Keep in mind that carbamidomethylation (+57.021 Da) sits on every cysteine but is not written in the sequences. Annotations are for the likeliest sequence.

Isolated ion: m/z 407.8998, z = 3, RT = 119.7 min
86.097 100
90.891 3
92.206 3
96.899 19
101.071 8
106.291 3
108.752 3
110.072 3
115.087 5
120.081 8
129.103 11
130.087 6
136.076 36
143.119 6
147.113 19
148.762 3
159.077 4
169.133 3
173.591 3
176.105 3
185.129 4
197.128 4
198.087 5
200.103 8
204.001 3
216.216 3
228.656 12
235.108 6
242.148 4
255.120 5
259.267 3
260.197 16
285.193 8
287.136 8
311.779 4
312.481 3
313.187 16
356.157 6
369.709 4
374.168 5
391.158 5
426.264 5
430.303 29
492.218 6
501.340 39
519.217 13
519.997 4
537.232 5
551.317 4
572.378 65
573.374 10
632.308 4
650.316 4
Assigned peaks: 147.11 y1, 260.20 y2, 430.30 y4, 501.34 y5, 572.38 y6, 159.08 b2, 287.14 b3, 374.17 b4, 537.23 b5, 650.32 b6, 129.10 y1-H2O, 130.09 y1-NH3, 356.16 b4-H2O, 519.22 b5-H2O, 632.31 b6-H2O, 185.13 internal-LA, 200.10 internal-AAG, 313.19 internal-LAAG, 86.10 imm(L/I), 101.07 imm(Q), 136.08 imm(Y)
Candidate sequences:
1. TGQSYLAAGLLK (confidence 99%)
Modified residues: none | Monoisotopic mass: 1220.6765 Da | Error: +0.9 ppm | Share of listed intensity explained: 71% | Residues the ladder does not order: T1-G2, G9-L10

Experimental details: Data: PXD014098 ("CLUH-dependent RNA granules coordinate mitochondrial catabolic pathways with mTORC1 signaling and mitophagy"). The biological material was derived from Mus musculus. Experimental condition: material: primary hepatocytes; genotype: liver-specific Cluh knockout. For digestion, trypsin was used. Mass spectrometer Q Exactive, fragmentation HCD.